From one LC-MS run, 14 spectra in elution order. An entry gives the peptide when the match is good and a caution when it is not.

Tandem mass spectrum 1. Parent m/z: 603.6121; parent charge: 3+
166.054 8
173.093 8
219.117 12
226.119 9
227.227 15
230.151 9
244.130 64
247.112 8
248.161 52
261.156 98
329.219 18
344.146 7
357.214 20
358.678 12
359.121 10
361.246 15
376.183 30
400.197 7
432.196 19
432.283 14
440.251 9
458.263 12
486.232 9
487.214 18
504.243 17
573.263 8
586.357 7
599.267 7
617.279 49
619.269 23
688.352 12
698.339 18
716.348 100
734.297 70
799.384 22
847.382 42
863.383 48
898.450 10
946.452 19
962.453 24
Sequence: KTEEEVM(ox)VLDDQN(deam)NK (confidence 95%)
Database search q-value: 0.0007
Ions assigned:
- 219.117: internal VM(ox)-CO
- 230.151: b2
- 244.130: y2-NH3
- 247.112: internal VM(ox)
- 261.156: y2
- 344.146: internal LDD
- 358.678: b6++
- 359.121: internal DDQ
- 376.183: y3
- 432.196: b7++
- 486.232: y4-H2O
- 487.214: y4-NH3
- 504.243: y4
- 599.267: b5-H2O
- 617.279: b5
- 619.269: y5
- 688.352: a6
- 698.339: b6-H2O
- 716.348: b6
- 734.297: y6
- 799.384: b7-CH4SO
- 847.382: y7
- 863.383: b7
- 898.450: b8-CH4SO
- 946.452: y8
- 962.453: b8

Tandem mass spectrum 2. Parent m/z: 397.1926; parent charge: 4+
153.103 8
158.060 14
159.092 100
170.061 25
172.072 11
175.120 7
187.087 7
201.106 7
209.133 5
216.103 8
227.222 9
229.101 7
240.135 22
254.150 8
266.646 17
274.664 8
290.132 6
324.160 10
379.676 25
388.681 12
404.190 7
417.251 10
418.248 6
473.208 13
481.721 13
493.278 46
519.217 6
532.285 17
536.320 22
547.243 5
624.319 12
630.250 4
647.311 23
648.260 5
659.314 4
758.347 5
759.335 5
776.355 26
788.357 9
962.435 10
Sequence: D(-h2o)GIKPMWEDDRNK (confidence 85%)
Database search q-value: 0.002
Ions assigned:
- 159.092: immonium W
- 201.106: internal PM-CO
- 209.133: y3++
- 229.101: internal PM
- 240.135: a3
- 266.646: y4++
- 324.160: y5++
- 379.676: y6-H2O++
- 388.681: y6++
- 473.208: y7-NH3++
- 481.721: y7++
- 493.278: b5
- 532.285: y4
- 547.243: y8++
- 624.319: b6
- 647.311: y5
- 758.347: y6-H2O
- 759.335: y6-NH3
- 776.355: y6
- 962.435: y7

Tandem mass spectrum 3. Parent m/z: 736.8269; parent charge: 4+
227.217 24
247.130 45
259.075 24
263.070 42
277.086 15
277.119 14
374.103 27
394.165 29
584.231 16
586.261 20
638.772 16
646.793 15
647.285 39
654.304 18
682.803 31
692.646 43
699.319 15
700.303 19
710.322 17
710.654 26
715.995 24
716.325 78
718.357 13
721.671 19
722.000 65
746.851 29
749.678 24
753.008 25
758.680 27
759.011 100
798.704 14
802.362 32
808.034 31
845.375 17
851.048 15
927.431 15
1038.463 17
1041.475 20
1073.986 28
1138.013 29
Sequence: RNEAN(deam)NINNHDAKPGQGEDAQFEM(ox)DI (confidence 50%); alternatively RN(deam)EANNINNHDAKPGQGEDAQFEM(ox)DI (confidence 40%); alternatively RNEANNIN(deam)NHDAKPGQGEDAQFEM(ox)DI (confidence 5%)
Ions assigned under the best match:
- 247.130: y2
- 259.075: internal EM(ox)-H2O
- 263.070: internal M(ox)D
- 277.086: internal EM(ox)
- 277.119: internal FE
- 394.165: y3
- 584.231: internal PGQGED
- 586.261: b5
- 638.772: b11-NH3++
- 647.285: b11++
- 654.304: b18+++
- 682.803: b12++
- 692.646: b19+++
- 700.303: b6
- 716.325: b20+++
- 746.851: b13++
- 759.011: b21+++
- 808.034: b22+++
- 851.048: b23+++
- 927.431: b8
- 1038.463: b19++
- 1041.475: b9
- 1073.986: b20++
- 1138.013: b21++

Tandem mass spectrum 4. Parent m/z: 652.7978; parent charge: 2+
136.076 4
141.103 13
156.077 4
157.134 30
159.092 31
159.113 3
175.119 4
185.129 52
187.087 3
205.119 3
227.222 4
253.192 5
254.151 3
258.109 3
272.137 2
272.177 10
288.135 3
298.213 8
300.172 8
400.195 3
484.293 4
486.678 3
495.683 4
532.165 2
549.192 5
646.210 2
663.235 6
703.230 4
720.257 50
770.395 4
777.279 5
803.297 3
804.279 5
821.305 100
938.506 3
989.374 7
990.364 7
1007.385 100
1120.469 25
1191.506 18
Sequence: IAIWTGNC[+45.9877]QN[-17.0265]R (confidence 30%); alternatively IAIWTGNC[+45.9877]Q[-17.0265]NR (confidence 10%)
Ions assigned under the best match:
- 157.134: a2
- 159.092: immonium W
- 175.119: y1
- 185.129: b2
- 272.137: y2
- 272.177: internal IW-CO
- 288.135: internal WT
- 298.213: b3
- 300.172: internal IW
- 400.195: y3
- 484.293: b4
- 495.683: y8-NH3++
- 532.165: y4-NH3
- 549.192: y4
- 646.210: y5-NH3
- 663.235: y5
- 703.230: y6-NH3
- 720.257: y6
- 803.297: y7-H2O
- 804.279: y7-NH3
- 821.305: y7
- 989.374: y8-H2O
- 990.364: y8-NH3
- 1007.385: y8
- 1120.469: y9
- 1191.506: y10

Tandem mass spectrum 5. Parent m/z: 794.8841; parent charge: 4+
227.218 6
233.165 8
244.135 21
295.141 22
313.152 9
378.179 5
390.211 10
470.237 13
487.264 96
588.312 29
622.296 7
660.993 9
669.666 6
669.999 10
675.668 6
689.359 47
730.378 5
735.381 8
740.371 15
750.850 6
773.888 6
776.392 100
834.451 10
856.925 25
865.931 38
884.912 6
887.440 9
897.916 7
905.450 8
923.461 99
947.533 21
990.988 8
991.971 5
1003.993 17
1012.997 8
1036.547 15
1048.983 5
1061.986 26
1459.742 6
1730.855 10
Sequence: VILNDAAHLPHDYSTT(ph)PGGTLFSTTPGGTR (confidence 65%); alternatively VILNDAAHLPHDYST(ph)TPGGTLFSTTPGGTR (confidence 15%)
Ions assigned under the best match:
- 244.135: y5++
- 313.152: internal PGGT
- 390.211: y4
- 470.237: y5-NH3
- 487.264: y5
- 588.312: y6
- 689.359: y7
- 730.378: b13++
- 773.888: b14++
- 776.392: y8
- 834.451: b8
- 865.931: b16-H3PO4++
- 905.450: y9-H2O
- 923.461: y9
- 947.533: b9
- 1036.547: y10
- 1061.986: b20-H2O++
- 1459.742: b13
- 1730.855: b16-H3PO4

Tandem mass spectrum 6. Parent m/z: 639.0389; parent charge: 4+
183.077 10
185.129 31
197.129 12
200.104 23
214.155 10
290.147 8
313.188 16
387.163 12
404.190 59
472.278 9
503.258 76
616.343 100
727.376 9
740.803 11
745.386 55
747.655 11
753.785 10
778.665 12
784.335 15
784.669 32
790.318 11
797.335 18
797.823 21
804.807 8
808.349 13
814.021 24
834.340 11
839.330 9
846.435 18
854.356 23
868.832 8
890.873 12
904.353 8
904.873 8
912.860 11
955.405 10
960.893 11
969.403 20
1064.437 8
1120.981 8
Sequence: IAQLEEELEEEQNNTELVNDR + a calcium ion in place of two protons (+37.947 Da) (site open) (confidence 40%)
Ions assigned:
- 185.129: b2
- 200.104: internal AQ
- 290.147: y2
- 313.188: b3
- 387.163: y3-NH3
- 404.190: y3
- 503.258: y4
- 616.343: y5
- 727.376: y6-H2O
- 740.803: y12-H2O++
- 745.386: y6
- 846.435: y7
- 1064.437: y17++
- 1120.981: y18++

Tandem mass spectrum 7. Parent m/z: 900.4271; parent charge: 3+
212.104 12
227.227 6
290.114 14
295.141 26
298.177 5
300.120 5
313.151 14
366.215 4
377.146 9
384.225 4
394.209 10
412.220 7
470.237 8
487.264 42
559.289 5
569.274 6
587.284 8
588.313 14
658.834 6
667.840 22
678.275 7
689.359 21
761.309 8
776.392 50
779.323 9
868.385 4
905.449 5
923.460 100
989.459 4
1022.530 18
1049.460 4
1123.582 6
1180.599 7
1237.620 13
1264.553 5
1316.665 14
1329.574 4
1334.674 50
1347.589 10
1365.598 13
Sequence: SW(ox)SPLPDSYSQTPGGTVFSTTPGGTR (confidence 75%)
Ions assigned:
- 212.104: internal PGG
- 290.114: b2
- 298.177: internal SPL
- 300.120: internal PDS
- 313.151: internal TPGG
- 377.146: b3
- 412.220: internal PGGTV
- 470.237: y5-NH3
- 487.264: y5
- 559.289: a5
- 569.274: b5-H2O
- 587.284: b5
- 588.313: y6
- 658.834: y14-H2O++
- 667.840: y14++
- 678.275: internal PDSYSQ
- 689.359: y7
- 776.392: y8
- 868.385: b8-H2O
- 905.449: y9-H2O
- 923.460: y9
- 1022.530: y10
- 1049.460: b9
- 1123.582: y11
- 1180.599: y12
- 1237.620: y13
- 1264.553: b11
- 1316.665: y14-H2O
- 1334.674: y14
- 1347.589: b12-H2O
- 1365.598: b12

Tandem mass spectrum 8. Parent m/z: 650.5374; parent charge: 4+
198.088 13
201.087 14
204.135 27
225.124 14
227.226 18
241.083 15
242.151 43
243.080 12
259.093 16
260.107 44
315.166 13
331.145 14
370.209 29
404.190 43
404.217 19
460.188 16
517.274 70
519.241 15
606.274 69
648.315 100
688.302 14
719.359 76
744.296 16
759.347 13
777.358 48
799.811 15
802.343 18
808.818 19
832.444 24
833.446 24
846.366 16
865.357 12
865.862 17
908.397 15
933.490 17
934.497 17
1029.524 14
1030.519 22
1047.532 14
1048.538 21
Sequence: IQQLEEELEEEQGNMEMLNDR + a sodium ion in place of a proton (+21.982 Da) (site open) (confidence 90%)
Ions assigned:
- 225.124: b2-NH3
- 241.083: internal EE-H2O
- 242.151: b2
- 259.093: internal EE
- 370.209: b3
- 404.190: y3
- 517.274: y4
- 648.315: y5
- 744.296: y12++
- 759.347: y6-H2O
- 777.358: y6
- 799.811: y13-H2O++
- 808.818: y13++
- 865.357: y14++
- 865.862: y14++ isotope
- 908.397: y7

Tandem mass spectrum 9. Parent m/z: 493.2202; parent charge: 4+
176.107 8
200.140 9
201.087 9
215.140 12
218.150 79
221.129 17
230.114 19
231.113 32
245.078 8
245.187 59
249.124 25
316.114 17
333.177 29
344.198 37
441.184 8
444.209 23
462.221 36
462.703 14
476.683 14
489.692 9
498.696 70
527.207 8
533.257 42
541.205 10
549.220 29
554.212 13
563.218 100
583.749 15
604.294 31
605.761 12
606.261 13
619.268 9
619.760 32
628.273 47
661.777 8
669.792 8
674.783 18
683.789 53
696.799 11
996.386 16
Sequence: TQLEELEDELQAAEDAK, carrying a calcium ion in place of two protons (+37.947 Da) at an undetermined site (confidence 40%)
Ions assigned:
- 200.140: y2-H2O
- 218.150: y2
- 230.114: b2
- 316.114: internal AED
- 333.177: y3
- 444.209: y4-H2O
- 462.221: y4
- 533.257: y5
- 604.294: y6
- 996.386: b8

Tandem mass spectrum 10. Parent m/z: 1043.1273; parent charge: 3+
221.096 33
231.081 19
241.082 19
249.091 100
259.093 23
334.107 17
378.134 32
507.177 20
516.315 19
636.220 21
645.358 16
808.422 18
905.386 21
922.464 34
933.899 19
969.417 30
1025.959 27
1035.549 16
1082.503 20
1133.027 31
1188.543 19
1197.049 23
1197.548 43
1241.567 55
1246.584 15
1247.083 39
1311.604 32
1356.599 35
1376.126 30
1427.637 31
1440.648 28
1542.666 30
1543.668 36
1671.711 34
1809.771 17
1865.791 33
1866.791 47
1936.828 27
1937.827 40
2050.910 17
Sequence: M[+15.9949]TEEEVETLLAGHEDAN[+0.9840]GC[+45.9877]INYEELVR (confidence 90%)
Ions assigned:
- 221.096: a2
- 231.081: b2-H2O
- 241.082: internal EE-H2O
- 249.091: b2
- 259.093: internal EE
- 378.134: b3
- 507.177: b4
- 516.315: y4
- 636.220: b5
- 645.358: y5
- 808.422: y6
- 922.464: y7
- 1035.549: y8
- 1197.049: y21++
- 1197.548: y21++ isotope
- 1241.567: y10
- 1246.584: y22++
- 1247.083: y22++ isotope
- 1356.599: y11
- 1427.637: y12
- 1542.666: y13
- 1543.668: y13 isotope
- 1671.711: y14
- 1865.791: y16
- 1866.791: y16 isotope
- 1936.828: y17
- 1937.827: y17 isotope

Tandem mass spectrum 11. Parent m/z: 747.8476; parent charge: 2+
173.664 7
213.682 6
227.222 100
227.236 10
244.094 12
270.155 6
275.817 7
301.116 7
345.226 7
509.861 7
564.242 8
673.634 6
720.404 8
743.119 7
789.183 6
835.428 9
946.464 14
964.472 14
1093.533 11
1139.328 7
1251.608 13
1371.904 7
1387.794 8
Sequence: DQGTFE(-h2o)DFVEGLR (confidence 60%); alternatively DQGT(-h2o)FEDFVEGLR (confidence 20%)
Ions assigned under the best match:
- 244.094: b2
- 301.116: b3
- 345.226: y3
- 720.404: y6
- 835.428: y7
- 946.464: y8
- 1093.533: y9
- 1251.608: y11

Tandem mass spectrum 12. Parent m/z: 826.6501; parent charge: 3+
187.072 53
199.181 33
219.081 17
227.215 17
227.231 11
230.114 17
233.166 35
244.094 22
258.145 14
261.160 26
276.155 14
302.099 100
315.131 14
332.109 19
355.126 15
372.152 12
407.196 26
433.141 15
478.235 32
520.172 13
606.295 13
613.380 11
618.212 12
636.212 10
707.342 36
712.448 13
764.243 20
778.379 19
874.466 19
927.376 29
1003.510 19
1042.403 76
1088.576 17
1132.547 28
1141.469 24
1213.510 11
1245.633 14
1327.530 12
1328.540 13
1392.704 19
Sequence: N[+0.9840]ADMSEDMQQDAVDC[+45.9877]ATQAMEK (confidence 90%)
Ions assigned:
- 187.072: b2
- 219.081: internal MS
- 230.114: internal TQ
- 244.094: internal QD
- 258.145: y2-H2O
- 276.155: y2
- 302.099: b3
- 315.131: internal QDA
- 332.109: internal SED
- 372.152: internal QQD
- 407.196: y3
- 433.141: b4
- 478.235: y4
- 520.172: b5
- 606.295: y5
- 707.342: y6
- 764.243: b7
- 778.379: y7
- 927.376: y8
- 1042.403: y9
- 1141.469: y10
- 1327.530: y12
- 1328.540: y12 isotope

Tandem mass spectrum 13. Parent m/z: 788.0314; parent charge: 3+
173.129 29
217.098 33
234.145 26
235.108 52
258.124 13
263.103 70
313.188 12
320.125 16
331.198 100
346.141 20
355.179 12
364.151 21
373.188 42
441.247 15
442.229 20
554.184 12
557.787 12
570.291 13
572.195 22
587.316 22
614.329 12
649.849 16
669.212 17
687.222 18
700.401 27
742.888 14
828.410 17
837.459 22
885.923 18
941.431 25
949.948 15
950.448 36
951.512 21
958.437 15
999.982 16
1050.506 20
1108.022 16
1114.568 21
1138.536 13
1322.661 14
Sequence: FDTVEDFWALYNHIQQPSK, carrying an aluminium ion in place of three protons (+23.958 Da) at an undetermined site (confidence 90%)
Ions assigned:
- 234.145: y2
- 235.108: a2
- 258.124: internal WA
- 263.103: b2
- 313.188: y3-H2O
- 331.198: y3
- 346.141: b3-H2O
- 364.151: b3
- 441.247: y4-H2O
- 442.229: y4-NH3
- 557.787: y9++
- 570.291: y5-NH3
- 587.316: y5
- 614.329: y10++
- 649.849: y11++
- 700.401: y6
- 742.888: y12++
- 837.459: y7
- 885.923: y14++
- 941.431: y15-H2O++
- 951.512: y8
- 1114.568: y9

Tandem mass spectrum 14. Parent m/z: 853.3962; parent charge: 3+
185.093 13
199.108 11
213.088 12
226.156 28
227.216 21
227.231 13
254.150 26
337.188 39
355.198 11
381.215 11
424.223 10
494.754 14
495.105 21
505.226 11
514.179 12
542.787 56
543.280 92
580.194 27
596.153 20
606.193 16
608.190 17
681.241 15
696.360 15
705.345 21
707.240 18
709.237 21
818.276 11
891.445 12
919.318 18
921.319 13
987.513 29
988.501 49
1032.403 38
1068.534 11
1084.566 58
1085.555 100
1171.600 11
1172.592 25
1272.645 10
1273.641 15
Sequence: TPPC[+45.9877]C[+45.9877]LPDIPGVTSPPSVTVN[+0.9840]NEK (confidence 50%); alternatively TPPC[+45.9877]C[+45.9877]LPDIPGVTSPPSVTVNN[+0.9840]EK (confidence 40%)
Ions assigned under the best match:
- 185.093: internal SP
- 199.108: b2
- 213.088: internal PD
- 254.150: internal PGV
- 355.198: internal PGVT
- 381.215: internal PPSV
- 494.754: y9++
- 505.226: y4
- 543.280: y10++
- 606.193: internal PPC[+45.9877]C[+45.9877]L
- 705.345: y6
- 707.240: b6
- 891.445: y8
- 919.318: b8
- 988.501: y9
- 1032.403: b9
- 1068.534: y10-NH3
- 1085.555: y10
- 1172.592: y11
- 1273.641: y12

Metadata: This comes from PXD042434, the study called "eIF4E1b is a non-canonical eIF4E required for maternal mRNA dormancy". The sample originates from Danio rerio. Peptides were generated by digestion with trypsin. Note that fragmentation was by HCD.